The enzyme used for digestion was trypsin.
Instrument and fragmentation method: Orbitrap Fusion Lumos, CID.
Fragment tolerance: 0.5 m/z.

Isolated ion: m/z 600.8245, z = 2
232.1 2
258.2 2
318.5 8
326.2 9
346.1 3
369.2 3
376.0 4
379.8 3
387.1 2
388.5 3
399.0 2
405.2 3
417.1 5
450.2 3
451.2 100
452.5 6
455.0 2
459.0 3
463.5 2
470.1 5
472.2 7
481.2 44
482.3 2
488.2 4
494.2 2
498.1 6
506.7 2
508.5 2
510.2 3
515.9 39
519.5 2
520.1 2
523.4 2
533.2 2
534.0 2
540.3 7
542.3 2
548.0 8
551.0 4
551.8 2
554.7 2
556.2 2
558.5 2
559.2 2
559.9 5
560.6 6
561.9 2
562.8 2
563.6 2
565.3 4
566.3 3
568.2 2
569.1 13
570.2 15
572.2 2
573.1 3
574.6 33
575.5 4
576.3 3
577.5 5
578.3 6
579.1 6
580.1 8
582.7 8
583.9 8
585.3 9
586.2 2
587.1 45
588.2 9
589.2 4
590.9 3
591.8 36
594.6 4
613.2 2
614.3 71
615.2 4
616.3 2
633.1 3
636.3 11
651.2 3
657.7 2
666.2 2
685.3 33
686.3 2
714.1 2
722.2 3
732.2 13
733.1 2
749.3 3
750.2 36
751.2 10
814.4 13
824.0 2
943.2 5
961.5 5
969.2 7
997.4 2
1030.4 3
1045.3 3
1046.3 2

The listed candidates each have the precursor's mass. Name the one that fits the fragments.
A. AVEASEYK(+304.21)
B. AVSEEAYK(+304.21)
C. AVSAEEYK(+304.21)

B fits best.

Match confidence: 0.99
Peak labels: [(369.2, "b4-H2O"), (387.1, "b4"), (451.2, "y1"), (498.1, "b5-H2O"), (515.9, "y6++"), (569.1, "b6-H2O"), (587.1, "b6"), (588.2, "b6 13C"), (591.8, "prec-H2O++"), (614.3, "y2"), (615.2, "y2 13C"), (685.3, "y3"), (686.3, "y3 13C"), (722.2, "a7"), (732.2, "b7-H2O"), (733.1, "b7-H2O 13C"), (750.2, "b7"), (751.2, "b7 13C"), (814.4, "y4"), (1030.4, "y6")]